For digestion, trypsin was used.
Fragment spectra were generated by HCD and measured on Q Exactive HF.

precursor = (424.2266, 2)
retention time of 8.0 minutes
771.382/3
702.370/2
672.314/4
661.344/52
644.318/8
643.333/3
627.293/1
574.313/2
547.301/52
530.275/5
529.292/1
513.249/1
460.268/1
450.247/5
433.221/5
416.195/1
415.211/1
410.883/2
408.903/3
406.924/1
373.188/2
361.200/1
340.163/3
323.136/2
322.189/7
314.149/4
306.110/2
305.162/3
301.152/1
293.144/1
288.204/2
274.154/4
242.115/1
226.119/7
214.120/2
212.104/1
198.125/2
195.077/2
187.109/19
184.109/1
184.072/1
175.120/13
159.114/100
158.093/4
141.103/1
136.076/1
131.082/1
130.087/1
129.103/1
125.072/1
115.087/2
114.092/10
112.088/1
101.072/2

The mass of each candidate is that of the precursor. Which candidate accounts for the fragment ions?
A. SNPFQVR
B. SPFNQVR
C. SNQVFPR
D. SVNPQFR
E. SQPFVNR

D, i.e. SVNPQFR. Matching the b and y ions to the spectrum gives 1 for A, 1 for B, 1 for C, 8 for D and 1 for E.

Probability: 0.99
Peak annotations: 101.072 immonium Q, 112.088 immonium R-NH3, 158.093 y1-NH3, 159.114 a2, 175.120 y1, 184.109 int(NP-CO), 187.109 b2, 198.125 int(PQ-CO), 212.104 int(NP), 214.120 int(VN), 226.119 int(PQ), 274.154 y4(2+), 301.152 b3, 305.162 y2-NH3, 322.189 y2, 340.163 int(NPQ), 373.188 int(PQF), 433.221 y3-NH3, 450.247 y3, 529.292 y4-H2O, 530.275 y4-NH3, 547.301 y4, 644.318 y5-NH3, 661.344 y5